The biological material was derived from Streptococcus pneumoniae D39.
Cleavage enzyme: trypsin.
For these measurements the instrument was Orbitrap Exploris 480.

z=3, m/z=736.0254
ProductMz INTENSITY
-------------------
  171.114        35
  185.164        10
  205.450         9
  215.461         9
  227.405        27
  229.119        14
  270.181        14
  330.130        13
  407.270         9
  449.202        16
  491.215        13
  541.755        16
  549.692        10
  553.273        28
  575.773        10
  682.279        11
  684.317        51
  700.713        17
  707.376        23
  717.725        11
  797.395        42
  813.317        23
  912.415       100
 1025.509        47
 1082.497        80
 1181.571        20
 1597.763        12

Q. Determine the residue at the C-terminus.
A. Residue: arginine (R).

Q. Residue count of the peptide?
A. 19 residues in total.

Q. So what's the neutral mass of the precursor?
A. 2205.054 Da, from (m/z − 1.00728) × 3.

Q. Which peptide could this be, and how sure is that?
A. VAVMAHTEQDVLDLMNYTR, very high

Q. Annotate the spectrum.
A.
171.114: b2
229.119: LD internal
270.181: b3
541.755: b10²⁺
553.273: y4
684.317: y5
797.395: y6
912.415: y7
1025.509: y8
1082.497: b10
1181.571: b11
1597.763: y13

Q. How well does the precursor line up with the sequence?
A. Computed m/z 736.0259, giving -0.7 ppm error.

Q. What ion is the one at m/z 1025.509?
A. The annotation at m/z 1025.509 is y8, which stands for the last 8 residues (LDLMNYTR), charge 1+.

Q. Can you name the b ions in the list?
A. b2, b3, b10 and b11.